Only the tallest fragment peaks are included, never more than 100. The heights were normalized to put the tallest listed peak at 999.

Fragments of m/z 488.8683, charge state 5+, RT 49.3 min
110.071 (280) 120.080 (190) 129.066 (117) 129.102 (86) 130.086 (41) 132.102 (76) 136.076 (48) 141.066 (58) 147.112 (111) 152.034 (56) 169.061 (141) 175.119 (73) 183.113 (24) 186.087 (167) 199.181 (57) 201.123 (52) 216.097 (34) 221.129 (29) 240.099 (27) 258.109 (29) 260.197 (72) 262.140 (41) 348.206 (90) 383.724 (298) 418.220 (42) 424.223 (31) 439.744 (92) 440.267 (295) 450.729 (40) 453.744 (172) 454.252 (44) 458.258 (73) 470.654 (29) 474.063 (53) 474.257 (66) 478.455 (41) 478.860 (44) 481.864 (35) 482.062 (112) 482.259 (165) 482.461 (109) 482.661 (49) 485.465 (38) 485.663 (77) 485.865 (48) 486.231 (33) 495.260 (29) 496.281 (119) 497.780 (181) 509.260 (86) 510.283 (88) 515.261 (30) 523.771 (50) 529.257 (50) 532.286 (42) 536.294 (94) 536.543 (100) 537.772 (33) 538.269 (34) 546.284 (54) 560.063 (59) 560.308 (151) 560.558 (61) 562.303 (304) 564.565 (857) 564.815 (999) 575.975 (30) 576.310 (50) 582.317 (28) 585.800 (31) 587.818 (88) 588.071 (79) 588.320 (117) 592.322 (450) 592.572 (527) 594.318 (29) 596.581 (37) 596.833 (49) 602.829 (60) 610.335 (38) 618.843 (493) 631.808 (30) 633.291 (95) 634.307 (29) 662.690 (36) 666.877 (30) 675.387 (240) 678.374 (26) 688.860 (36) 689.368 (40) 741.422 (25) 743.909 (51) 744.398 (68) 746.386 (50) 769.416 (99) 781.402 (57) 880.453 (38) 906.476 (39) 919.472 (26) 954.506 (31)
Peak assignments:
* 175.12 = y1
* 348.21 = y5 2+
* 383.72 = y6 2+
* 440.27 = y7 2+
* 497.78 = y8 2+
* 562.30 = y9 2+
* 618.84 = y10 2+
* 675.39 = y11 2+
* 743.91 = y12 2+
* 496.28 = y12 3+
* 662.69 = y16 3+
* 186.09 = b2
* 954.51 = b8
* 546.28 = b9 2+
* 602.83 = b10 2+
* 781.40 = b13 2+
* 678.37 = y5-NH3
* 610.34 = y10-NH3 2+
* 666.88 = y11-NH3 2+
* 169.06 = b2-NH3
* 537.77 = b9-NH3 2+
* 594.32 = b10-NH3 2+
* 485.47 = prec-NH3 5+
* 110.07 = immonium H
* 485.66 = prec-NH3 5+ isotope
* 485.87 = prec-NH3 5+ 2nd isotope
* 538.27 = b9-NH3 2+ isotope
Putative IDs:
- GQLRLEQEHLLEDIAHVRQR (99%)
PTMs: none | Calculated mass: 2439.3095 Da | Matched intensity: 32% | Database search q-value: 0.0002 | Order not fixed by the main ion series: G1-Q2, L3-R4, L5-E8, H16-Q19

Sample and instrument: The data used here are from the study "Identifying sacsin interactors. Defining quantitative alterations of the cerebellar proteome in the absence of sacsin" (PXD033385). Organisms in this study: Homo sapiens and Mus musculus. Sample conditions: strain: C57BL/6; material: cerebellum; genotype: wild type; extract: whole tissue lysate (8 M urea); method: Orbitrap Exploris 480. Enzyme: trypsin. Fragmentation: HCD.